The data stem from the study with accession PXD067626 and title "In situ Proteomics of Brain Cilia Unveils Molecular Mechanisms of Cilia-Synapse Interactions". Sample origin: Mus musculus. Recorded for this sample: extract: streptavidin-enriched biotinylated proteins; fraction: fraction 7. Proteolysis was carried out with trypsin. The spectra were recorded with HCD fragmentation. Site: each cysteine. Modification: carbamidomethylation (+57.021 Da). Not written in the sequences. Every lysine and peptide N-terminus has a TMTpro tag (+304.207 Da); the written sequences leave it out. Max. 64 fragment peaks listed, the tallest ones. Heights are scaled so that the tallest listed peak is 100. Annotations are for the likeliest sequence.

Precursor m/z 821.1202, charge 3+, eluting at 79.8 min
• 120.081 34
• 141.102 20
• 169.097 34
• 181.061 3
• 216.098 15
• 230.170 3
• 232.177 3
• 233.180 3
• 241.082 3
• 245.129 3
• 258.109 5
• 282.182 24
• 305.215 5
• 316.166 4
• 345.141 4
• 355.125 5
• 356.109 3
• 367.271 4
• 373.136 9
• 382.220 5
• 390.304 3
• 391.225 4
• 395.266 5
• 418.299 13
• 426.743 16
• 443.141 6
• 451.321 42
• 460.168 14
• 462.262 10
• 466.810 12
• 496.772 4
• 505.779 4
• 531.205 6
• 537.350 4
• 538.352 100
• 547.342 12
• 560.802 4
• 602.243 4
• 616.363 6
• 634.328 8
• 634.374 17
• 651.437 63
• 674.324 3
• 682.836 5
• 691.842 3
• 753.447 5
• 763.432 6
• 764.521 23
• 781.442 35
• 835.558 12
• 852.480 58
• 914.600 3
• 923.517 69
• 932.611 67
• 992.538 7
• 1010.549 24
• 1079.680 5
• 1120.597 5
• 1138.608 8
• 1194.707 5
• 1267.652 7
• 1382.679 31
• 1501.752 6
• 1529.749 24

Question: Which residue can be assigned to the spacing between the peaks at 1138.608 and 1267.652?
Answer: Spacing 129.044 -> glutamate (E), residue mass 129.043.

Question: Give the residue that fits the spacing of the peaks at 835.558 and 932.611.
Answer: The step is 97.053; proline (P) has residue mass 97.053 and matches it.

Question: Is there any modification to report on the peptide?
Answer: None to report.

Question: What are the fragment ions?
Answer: {"451.321": "y1 +K", "538.352": "y2 +S", "651.437": "y3 +L", "764.521": "y4 +L", "835.558": "y5 +A", "932.611": "y6 +P", "466.810": "y6^2", "1079.680": "y7 +F", "1194.707": "y8 +D", "418.299": "b1 +I", "547.342": "b2 +E", "634.374": "b3 +S", "781.442": "b4 +F", "852.480": "b5 +A", "923.517": "b6 +A", "1010.549": "b7 +S", "1138.608": "b8 +Q", "1267.652": "b9 +E", "1382.679": "b10 +D", "1529.749": "b11 +F", "914.600": "y6-H2O", "616.363": "b3-H2O", "763.432": "b4-H2O", "992.538": "b7-H2O", "1120.597": "b8-H2O", "390.304": "a1", "753.447": "a4", "1501.752": "a11", "141.102": "PA-CO internal", "169.097": "PA internal", "216.098": "SQ internal", "245.129": "FP internal", "258.109": "QE internal", "282.182": "PAL internal", "316.166": "FPA internal", "345.141": "SQE internal", "355.125": "QED-H2O internal", "373.136": "QED internal", "395.266": "PALL internal", "460.168": "SQED internal", "120.081": "imm(F)", "305.215": "intact tag"}

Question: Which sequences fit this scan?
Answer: IESFAASQEDFPALLSK
ID confidence: very strong

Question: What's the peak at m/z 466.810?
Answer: What appears at m/z 466.810 is y6^2, namely the last 6 residues (PALLSK), charge 2+.

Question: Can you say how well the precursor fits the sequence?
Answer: The theoretical m/z is 821.1205, which gives an error of -0.4 ppm.

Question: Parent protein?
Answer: FHF complex subunit HOOK-interacting protein 1B (Fhip1b, Q3U2I3), residues 811 to 827.